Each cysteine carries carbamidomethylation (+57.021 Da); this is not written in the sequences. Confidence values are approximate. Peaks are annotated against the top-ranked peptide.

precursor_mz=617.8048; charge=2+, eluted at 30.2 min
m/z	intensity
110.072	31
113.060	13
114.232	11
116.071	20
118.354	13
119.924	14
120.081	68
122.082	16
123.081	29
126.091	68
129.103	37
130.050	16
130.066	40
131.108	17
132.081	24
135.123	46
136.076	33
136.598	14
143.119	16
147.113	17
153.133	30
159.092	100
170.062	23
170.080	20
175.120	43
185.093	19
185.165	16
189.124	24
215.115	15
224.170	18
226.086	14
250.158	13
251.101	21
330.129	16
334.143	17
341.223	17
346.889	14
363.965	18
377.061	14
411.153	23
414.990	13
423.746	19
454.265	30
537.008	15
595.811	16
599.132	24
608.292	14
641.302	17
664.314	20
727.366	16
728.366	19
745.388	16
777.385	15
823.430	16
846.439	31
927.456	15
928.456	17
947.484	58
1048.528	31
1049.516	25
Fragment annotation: 135.12 y1-H2O | 136.08 imm Y | 153.13 y1 | 159.09 imm W | 224.17 y2 | 454.27 y4 | 727.37 y6-H2O | 728.37 y6-NH3 | 745.39 y6 | 846.44 y7 | 947.48 y8 | 1048.53 y9
Proposed peptide: WTTTQYTEAK[+6.0201]
Posterior probability: 99%
Chemical formula: C49[13C]6H81N13O19 | Backbone bonds with an ion: 7 of 9 | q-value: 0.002 | Organism: Mus musculus | Measured neutral mass: 1233.595 Da

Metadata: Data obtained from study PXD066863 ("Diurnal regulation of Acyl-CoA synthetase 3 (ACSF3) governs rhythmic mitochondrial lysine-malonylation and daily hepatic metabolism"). Sample: Mus musculus. Experimental condition: material: liver; genotype: Acsf3 knockdown (sh-Acsf3); time: 21 hour; extract: anti-malonyl-lysine antibody enrichment; spike-in: heavy SILAC liver reference mix. Protein cleavage by trypsin. The instrument in this experiment was Orbitrap Exploris 480; ions were fragmented by HCD.